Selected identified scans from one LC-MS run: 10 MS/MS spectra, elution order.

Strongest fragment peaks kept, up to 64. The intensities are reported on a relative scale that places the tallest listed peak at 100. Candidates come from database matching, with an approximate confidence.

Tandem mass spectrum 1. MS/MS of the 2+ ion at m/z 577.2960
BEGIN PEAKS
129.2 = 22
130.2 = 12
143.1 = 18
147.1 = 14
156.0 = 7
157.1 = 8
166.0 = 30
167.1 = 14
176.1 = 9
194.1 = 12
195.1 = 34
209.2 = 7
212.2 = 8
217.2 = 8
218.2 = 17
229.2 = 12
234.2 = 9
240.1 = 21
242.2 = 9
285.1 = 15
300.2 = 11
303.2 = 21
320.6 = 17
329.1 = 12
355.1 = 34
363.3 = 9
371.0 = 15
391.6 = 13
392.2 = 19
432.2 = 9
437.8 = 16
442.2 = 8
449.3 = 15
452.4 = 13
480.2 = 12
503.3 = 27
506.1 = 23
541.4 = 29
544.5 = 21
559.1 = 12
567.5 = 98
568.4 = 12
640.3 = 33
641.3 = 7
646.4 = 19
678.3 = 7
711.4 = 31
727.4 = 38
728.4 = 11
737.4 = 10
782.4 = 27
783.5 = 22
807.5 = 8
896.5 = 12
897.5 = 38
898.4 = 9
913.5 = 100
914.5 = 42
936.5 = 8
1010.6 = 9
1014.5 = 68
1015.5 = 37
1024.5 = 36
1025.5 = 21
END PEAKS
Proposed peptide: AAVEHGIEEAK, 90%
Error: -0.0 ppm
Protein match: Universal stress protein MSMEG_4207 (MSMEG_4207, A0QZZ6)
Matched peaks: 129.2 (y1-H2O), 143.1 (b2), 147.1 (y1), 218.2 (y2), 242.2 (b3), 329.1 (y3-H2O), 371.0 (b4), 392.2 (y7^2+), 646.4 (y6), 678.3 (b7), 807.5 (b8), 936.5 (b9)

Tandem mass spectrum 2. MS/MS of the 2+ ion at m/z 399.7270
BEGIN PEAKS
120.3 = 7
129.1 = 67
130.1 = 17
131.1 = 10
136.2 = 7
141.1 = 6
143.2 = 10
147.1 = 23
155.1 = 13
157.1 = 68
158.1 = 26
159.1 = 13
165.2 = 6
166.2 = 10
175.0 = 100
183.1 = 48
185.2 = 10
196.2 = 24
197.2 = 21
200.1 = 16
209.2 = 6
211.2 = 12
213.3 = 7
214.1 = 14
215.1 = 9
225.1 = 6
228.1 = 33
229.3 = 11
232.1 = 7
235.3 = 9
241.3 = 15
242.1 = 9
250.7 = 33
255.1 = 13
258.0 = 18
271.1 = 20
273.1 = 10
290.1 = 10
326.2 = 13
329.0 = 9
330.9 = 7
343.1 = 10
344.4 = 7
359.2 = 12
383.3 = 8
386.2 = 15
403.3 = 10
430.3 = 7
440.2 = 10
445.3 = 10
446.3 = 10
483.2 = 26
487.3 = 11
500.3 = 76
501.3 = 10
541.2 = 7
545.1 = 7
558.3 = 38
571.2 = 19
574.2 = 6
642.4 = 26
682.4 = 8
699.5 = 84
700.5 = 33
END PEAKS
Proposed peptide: VGAAPLDR, 99%
Error: -0.1 ppm
Protein match: Acyl-CoA dehydrogenase (MSMEI_3175, I7FLM8)
Matched peaks: 129.1 (a2), 157.1 (b2), 175.0 (y1), 200.1 (a3), 228.1 (b3), 250.7 (y4^2+), 273.1 (y2-NH3), 290.1 (y2), 386.2 (y3-NH3), 403.3 (y3), 483.2 (y4-NH3), 500.3 (y4), 501.3 (y4 isotope), 571.2 (y5), 642.4 (y6), 682.4 (y7-NH3), 699.5 (y7), 700.5 (y7 isotope)

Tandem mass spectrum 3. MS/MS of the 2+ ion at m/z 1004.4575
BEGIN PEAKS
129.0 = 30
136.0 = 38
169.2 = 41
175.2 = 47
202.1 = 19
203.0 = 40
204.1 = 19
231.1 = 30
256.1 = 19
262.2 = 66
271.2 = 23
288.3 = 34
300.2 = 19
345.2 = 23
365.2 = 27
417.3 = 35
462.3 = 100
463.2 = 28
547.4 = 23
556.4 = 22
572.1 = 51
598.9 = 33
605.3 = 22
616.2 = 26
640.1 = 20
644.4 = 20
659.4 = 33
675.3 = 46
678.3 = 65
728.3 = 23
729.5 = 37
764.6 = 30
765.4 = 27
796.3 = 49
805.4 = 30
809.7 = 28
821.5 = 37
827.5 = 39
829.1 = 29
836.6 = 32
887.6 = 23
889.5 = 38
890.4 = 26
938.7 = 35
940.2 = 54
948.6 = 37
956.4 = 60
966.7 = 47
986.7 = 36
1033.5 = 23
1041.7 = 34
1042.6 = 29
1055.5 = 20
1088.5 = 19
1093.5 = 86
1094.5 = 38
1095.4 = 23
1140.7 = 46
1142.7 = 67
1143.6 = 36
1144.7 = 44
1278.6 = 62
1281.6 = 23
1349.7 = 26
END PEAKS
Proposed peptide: MVGELEAGKHYDTDAESR, 99%
Error: +0.0 ppm
Protein match: Protein translocase subunit SecA 2 (secA2, A0QYG9)
Matched peaks: 136.0 (Y immonium), 175.2 (y1), 231.1 (b2), 262.2 (y2), 271.2 (b3-NH3), 288.3 (b3), 417.3 (b4), 462.3 (y4), 463.2 (y4 isotope), 547.4 (y9^2+), 640.1 (y11^2+), 659.4 (b6), 675.3 (y12^2+), 678.3 (y6), 796.3 (y14^2+), 809.7 (b15^2+), 889.5 (y16^2+), 956.4 (y8), 1093.5 (y9), 1094.5 (y9 isotope), 1278.6 (y11), 1349.7 (y12)

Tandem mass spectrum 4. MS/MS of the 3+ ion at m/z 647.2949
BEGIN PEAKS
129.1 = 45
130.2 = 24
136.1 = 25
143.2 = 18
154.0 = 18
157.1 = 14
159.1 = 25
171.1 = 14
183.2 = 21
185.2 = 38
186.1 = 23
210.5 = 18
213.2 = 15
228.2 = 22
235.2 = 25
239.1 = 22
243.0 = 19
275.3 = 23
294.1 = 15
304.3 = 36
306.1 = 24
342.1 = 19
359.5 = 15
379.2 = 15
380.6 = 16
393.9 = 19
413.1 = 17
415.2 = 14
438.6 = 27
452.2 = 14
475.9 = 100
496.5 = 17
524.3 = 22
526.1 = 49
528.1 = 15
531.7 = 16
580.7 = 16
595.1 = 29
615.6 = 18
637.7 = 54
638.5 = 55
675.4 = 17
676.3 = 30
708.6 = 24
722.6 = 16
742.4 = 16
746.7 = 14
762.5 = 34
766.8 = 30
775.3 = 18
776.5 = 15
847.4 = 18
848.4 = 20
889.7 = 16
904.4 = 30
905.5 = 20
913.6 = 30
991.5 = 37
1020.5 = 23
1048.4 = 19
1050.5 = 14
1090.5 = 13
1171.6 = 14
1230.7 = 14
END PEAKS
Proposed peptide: SVLEEPMYTDGEGDRNK, 90%
Error: -0.0 ppm
Protein match: Multifunctional 2-oxoglutarate metabolism enzyme (kgd, A0R2B1)
Matched peaks: 129.1 (y1-H2O), 136.1 (Y immonium), 159.1 (a2), 496.5 (y9^2+), 526.1 (b9^2+), 676.3 (b12^2+), 762.5 (b14^2+), 775.3 (y7), 991.5 (y9), 1050.5 (b9)

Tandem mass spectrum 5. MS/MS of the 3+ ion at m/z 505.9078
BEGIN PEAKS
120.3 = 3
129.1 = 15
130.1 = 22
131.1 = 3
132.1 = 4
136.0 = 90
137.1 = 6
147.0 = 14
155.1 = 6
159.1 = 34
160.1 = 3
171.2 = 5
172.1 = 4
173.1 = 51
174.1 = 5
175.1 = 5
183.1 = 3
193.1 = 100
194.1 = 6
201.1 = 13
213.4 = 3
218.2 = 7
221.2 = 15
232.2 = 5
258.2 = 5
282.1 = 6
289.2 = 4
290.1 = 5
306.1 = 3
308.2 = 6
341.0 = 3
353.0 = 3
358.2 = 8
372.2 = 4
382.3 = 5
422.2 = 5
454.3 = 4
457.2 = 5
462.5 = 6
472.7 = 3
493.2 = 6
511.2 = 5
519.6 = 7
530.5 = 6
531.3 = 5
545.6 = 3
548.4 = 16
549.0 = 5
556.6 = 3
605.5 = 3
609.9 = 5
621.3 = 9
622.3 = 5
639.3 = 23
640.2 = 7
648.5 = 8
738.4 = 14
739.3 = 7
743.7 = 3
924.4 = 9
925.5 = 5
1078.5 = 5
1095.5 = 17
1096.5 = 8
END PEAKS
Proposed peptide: AGGYGFRPGSGYGGGR, 90%
Error: +0.1 ppm
Matched peaks: 129.1 (b2), 136.0 (Y immonium), 232.2 (y2), 289.2 (y3), 548.4 (y6-H2O)

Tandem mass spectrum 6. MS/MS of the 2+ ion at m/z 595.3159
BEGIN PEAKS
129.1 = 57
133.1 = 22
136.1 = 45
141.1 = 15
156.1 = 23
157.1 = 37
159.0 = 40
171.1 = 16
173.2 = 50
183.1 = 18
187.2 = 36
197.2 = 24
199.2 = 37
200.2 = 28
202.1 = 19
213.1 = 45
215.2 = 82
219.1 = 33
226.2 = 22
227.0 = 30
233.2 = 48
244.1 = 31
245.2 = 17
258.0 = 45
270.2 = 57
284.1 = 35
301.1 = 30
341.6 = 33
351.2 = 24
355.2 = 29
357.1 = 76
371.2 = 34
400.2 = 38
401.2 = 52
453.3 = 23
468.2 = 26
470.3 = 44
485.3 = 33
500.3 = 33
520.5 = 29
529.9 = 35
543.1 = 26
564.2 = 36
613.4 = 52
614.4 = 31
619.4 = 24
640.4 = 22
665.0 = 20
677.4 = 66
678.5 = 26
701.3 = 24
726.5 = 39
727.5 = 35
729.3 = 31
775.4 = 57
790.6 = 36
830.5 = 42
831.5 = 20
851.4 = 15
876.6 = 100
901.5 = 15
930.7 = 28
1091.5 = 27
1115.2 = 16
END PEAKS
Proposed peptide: VGDQIIEM(ox)IR, 90%
Error: -0.0 ppm
Protein match: Oligopeptide/dipeptide ABC transporter, ATPase subunit (MSMEI_0624, I7F683)
Matched peaks: 129.1 (a2), 157.1 (b2), 244.1 (a3), 270.2 (y2-H2O), 400.2 (b4), 564.2 (y4), 677.4 (y5), 678.5 (y5 isotope), 790.6 (y6), 901.5 (y7-NH3)

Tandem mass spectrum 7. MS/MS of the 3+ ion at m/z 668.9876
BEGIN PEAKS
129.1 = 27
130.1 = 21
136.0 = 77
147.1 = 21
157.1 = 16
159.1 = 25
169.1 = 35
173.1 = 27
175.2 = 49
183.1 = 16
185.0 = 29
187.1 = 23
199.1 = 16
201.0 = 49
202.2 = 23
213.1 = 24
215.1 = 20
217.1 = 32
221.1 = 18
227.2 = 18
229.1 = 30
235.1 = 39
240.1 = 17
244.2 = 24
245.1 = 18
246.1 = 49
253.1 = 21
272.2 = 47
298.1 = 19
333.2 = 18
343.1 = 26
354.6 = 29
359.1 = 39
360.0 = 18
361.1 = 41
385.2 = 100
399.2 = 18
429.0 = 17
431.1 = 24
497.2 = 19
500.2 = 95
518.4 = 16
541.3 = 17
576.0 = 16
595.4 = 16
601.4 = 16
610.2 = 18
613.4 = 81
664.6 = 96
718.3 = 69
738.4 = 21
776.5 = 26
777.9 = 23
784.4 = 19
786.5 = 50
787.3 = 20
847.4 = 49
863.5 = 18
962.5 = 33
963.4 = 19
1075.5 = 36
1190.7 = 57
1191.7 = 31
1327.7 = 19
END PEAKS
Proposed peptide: MNSTPFHDLDAYLDLPR, 99%
Error: -0.1 ppm
Protein match: Peptidase S9, prolyl oligopeptidase (MSMEG_4633, A0R158)
Matched peaks: 136.0 (Y immonium), 157.1 (y1-H2O), 175.2 (y1), 229.1 (b2-NH3), 246.1 (b2), 272.2 (y2), 333.2 (b3), 385.2 (y3), 500.2 (y4), 613.4 (y5), 664.6 (y11^2+), 776.5 (y6), 786.5 (y13^2+), 847.4 (y7), 962.5 (y8), 963.4 (y8 isotope), 1075.5 (y9), 1190.7 (y10), 1191.7 (y10 isotope), 1327.7 (y11)

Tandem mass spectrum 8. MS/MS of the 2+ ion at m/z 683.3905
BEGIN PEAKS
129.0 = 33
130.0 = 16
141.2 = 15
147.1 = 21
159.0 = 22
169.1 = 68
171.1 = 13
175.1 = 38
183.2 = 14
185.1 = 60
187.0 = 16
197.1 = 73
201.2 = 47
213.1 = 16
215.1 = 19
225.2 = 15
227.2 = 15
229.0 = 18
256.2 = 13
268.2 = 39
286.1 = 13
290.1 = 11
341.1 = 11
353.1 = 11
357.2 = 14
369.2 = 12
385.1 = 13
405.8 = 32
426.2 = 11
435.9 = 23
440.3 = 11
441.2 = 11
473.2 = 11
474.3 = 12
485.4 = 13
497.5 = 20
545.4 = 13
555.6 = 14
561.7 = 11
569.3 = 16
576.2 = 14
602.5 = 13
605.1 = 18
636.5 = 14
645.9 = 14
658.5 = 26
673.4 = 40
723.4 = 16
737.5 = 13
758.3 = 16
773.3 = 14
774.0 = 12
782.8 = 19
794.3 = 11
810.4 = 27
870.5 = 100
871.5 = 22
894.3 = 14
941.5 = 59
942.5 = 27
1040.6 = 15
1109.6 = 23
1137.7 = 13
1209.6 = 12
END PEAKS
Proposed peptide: DIPVAPDITGLVR, 99%
Error: +0.1 ppm
Protein match: Topoisomerase subunit TopoM (topoM, A0QPN1)
Matched peaks: 175.1 (y1), 201.2 (a2), 229.0 (b2), 256.2 (y2-H2O), 426.2 (y4-H2O), 435.9 (y8^2+), 545.4 (y5), 569.3 (y11^2+), 658.5 (y6), 773.3 (y7), 870.5 (y8), 871.5 (y8 isotope), 941.5 (y9), 942.5 (y9 isotope), 1040.6 (y10), 1137.7 (y11)

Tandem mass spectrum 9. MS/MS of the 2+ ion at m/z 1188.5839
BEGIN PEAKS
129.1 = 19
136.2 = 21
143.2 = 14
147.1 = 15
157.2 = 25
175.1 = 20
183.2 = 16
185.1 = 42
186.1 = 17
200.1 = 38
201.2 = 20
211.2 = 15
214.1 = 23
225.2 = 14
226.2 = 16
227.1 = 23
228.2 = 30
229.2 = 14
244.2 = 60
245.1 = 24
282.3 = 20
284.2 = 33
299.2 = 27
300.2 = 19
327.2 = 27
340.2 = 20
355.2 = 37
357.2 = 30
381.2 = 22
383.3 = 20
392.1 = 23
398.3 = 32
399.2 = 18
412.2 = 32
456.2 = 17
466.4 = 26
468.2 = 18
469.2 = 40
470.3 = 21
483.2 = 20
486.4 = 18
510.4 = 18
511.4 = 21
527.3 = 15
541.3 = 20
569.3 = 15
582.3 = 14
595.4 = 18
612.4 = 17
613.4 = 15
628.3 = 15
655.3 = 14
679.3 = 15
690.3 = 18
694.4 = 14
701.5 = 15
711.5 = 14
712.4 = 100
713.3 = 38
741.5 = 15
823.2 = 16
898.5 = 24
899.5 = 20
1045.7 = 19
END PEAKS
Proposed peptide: ALVNLEAEGADTFFGEPELEPK, 99%
Error: -0.0 ppm
Matched peaks: 129.1 (y1-H2O), 147.1 (y1), 157.2 (a2), 185.1 (b2), 226.2 (y2-H2O), 244.2 (y2), 284.2 (b3), 355.2 (y3-H2O), 381.2 (b4-NH3), 398.3 (b4), 486.4 (y4), 511.4 (b5), 612.4 (a6), 694.4 (b7-NH3 or y6-H2O), 711.5 (b7), 712.4 (y6), 713.3 (y6 isotope), 898.5 (y8), 1045.7 (y9)

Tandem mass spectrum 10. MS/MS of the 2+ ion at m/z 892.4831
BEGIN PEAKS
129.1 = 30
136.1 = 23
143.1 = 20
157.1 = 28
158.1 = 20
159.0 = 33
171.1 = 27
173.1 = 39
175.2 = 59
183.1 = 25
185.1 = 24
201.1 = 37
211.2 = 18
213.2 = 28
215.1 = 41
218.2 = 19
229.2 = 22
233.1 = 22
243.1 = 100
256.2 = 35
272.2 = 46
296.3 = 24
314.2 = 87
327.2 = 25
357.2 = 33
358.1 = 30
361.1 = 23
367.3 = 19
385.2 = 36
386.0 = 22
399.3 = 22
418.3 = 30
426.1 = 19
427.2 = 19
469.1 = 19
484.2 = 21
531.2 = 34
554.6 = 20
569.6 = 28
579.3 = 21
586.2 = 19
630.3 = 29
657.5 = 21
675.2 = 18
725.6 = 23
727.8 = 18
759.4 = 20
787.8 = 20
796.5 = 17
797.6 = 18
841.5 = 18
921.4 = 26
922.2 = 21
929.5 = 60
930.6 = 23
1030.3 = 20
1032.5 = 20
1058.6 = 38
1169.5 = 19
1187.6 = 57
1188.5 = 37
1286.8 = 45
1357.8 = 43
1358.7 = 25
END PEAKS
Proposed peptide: IEAIAVEEGLEVLGWR, 99%
Error: +0.0 ppm
Protein match: Ferredoxin-dependent glutamate synthase 1 (MSMEG_3225, A0QXA1)
Matched peaks: 157.1 (y1-H2O), 159.0 (W immonium), 175.2 (y1), 215.1 (a2), 243.1 (b2), 296.3 (b3-H2O), 314.2 (b3), 361.1 (y2), 399.3 (a4), 418.3 (y3), 427.2 (b4), 531.2 (y4), 579.3 (b6-H2O), 630.3 (y5), 759.4 (y6), 929.5 (y8), 930.6 (y8 isotope), 1058.6 (y9), 1187.6 (y10), 1188.5 (y10 isotope), 1286.8 (y11), 1357.8 (y12), 1358.7 (y12 isotope)

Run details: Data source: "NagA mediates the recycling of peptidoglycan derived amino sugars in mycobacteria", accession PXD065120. organism=Mycolicibacterium smegmatis. Sample conditions: material: whole cells; medium: Middlebrook 7H9; time: mid-exponential phase (OD600 0.8); genotype: nagA deletion mutant. Digest: trypsin. The spectra were recorded on Orbitrap Fusion. Expect fragment mass errors of up to 0.5 m/z.